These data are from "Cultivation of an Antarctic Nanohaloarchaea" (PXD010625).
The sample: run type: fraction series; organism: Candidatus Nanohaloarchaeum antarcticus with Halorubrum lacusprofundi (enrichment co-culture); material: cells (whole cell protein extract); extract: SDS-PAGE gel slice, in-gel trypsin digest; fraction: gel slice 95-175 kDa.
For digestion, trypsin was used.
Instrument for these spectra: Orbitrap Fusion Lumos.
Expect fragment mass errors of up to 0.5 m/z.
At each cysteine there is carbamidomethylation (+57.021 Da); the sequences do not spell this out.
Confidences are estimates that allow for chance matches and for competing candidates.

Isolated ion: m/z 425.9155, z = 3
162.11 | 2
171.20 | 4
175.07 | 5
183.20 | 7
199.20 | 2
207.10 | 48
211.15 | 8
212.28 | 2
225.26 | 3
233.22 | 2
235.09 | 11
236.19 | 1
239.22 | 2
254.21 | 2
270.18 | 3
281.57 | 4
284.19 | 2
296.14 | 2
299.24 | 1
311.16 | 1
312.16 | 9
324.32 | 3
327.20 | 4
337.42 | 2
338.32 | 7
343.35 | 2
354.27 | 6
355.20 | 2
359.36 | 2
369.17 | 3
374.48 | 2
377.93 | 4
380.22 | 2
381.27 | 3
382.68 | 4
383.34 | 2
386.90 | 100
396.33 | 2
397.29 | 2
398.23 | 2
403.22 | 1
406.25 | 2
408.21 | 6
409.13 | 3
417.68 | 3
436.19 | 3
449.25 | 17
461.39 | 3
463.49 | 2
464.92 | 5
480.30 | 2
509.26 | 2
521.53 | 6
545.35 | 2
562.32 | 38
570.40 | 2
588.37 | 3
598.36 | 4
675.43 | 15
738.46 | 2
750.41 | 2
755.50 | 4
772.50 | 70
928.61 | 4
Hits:
  SFLGVPIIHHR (99%)
Molecular formula: C60H94N18O13
Theoretical neutral mass: 1274.7248 Da
Intensity explained: 72%
Bonds covered: 9 of 10
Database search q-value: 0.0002
Measured neutral mass: 1274.725 Da
Residues whose order the peaks leave open: S1-F2
Fragment matches: 175.07 [y1]; 207.10 [a2]; 225.26 [y3++]; 235.09 [b2]; 312.16 [y2]; 338.32 [y5++]; 386.90 [y6++]; 436.19 [y7++]; 449.25 [y3]; 464.92 [y8++]; 521.53 [y9++]; 562.32 [y4]; 675.43 [y5]; 772.50 [y6]; 928.61 [y8]